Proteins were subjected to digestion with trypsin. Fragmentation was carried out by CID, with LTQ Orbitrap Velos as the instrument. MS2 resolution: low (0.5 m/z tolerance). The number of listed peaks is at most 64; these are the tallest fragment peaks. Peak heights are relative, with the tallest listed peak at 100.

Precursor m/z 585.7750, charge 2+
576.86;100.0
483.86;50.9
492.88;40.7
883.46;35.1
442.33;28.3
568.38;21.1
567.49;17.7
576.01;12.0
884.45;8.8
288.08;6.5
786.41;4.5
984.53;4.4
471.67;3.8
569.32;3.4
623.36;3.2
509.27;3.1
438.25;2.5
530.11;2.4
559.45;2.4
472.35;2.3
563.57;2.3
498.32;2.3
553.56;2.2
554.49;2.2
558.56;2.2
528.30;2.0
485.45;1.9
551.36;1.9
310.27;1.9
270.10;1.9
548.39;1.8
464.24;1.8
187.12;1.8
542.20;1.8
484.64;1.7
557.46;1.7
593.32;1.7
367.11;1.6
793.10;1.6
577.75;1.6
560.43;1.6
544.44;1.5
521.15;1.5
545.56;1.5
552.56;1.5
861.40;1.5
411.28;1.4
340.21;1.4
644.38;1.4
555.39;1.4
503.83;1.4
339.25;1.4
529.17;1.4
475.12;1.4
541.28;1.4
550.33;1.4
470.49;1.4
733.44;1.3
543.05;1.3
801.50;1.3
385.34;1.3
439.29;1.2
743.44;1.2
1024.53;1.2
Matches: {"GETPYNAQYK": "almost certain"}
Precursor error: +0.1 ppm; Cleavages seen: 6 of 9; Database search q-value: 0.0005; Order taken from the database: G1-E2, Q8-K10
Peak annotations:
576.86;100.0 = p-18^2
483.86;50.9 = y8-18^2
492.88;40.7 = y8^2
883.46;35.1 = y7
442.33;28.3 = y7^2
568.38;21.1 = none
567.49;17.7 = none
576.01;12.0 = none
884.45;8.8 = y7 isotope
288.08;6.5 = b3
786.41;4.5 = y6
984.53;4.4 = y8
471.67;3.8 = none
569.32;3.4 = none
623.36;3.2 = y5
509.27;3.1 = y4
438.25;2.5 = y3
530.11;2.4 = b5-18
559.45;2.4 = none
472.35;2.3 = none
563.57;2.3 = none
498.32;2.3 = none
553.56;2.2 = none
554.49;2.2 = none
558.56;2.2 = none
528.30;2.0 = none
485.45;1.9 = none
551.36;1.9 = none
310.27;1.9 = none
270.10;1.9 = none
548.39;1.8 = none
464.24;1.8 = none
187.12;1.8 = none
542.20;1.8 = none
484.64;1.7 = none
557.46;1.7 = none
593.32;1.7 = none
367.11;1.6 = none
793.10;1.6 = none
577.75;1.6 = none
560.43;1.6 = none
544.44;1.5 = none
521.15;1.5 = none
545.56;1.5 = none
552.56;1.5 = none
861.40;1.5 = none
411.28;1.4 = none
340.21;1.4 = none
644.38;1.4 = none
555.39;1.4 = none
503.83;1.4 = none
339.25;1.4 = none
529.17;1.4 = none
475.12;1.4 = none
541.28;1.4 = none
550.33;1.4 = none
470.49;1.4 = none
733.44;1.3 = none
543.05;1.3 = none
801.50;1.3 = none
385.34;1.3 = none
439.29;1.2 = none
743.44;1.2 = none
1024.53;1.2 = none